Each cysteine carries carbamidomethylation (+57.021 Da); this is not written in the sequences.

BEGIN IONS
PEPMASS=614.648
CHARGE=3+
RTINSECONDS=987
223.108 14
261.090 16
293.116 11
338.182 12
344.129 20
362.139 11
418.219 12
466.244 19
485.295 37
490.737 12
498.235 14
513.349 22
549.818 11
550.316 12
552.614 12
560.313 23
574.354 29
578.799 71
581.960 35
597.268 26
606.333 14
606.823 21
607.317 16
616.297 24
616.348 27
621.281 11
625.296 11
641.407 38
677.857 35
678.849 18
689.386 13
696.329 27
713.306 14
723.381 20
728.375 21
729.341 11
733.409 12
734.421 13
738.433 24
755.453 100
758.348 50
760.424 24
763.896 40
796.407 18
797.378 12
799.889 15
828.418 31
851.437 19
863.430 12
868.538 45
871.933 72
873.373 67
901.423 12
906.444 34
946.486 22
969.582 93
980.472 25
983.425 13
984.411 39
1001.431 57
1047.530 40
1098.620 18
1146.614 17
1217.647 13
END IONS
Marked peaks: 552.614 (y16+++), 574.354 (y5), 625.296 (b6), 677.857 (y13++), 689.386 (y6), 696.329 (b7), 728.375 (y14++), 760.424 (y7), 763.896 (y15++), 828.418 (y16++), 863.430 (y17-NH3++), 871.933 (y17++), 946.486 (y9), 1047.530 (y10), 1146.614 (y11), 1217.647 (y12)
First choice: VSEATHAVTGEAN(deam)KEVAK
Conf.: 0.98
Runners-up: none
Mods: deamidation on N13
Share of listed intensity explained: 25%
Backbone bonds with an ion: 12 of 17
Neutral mass: 1840.922 Da

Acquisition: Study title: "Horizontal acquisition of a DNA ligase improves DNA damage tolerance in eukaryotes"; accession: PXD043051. The sample originates from Adineta vaga. Sample details: material: whole animal soluble protein extract. Proteolytic enzyme: trypsin. Source instrument: timsTOF Pro.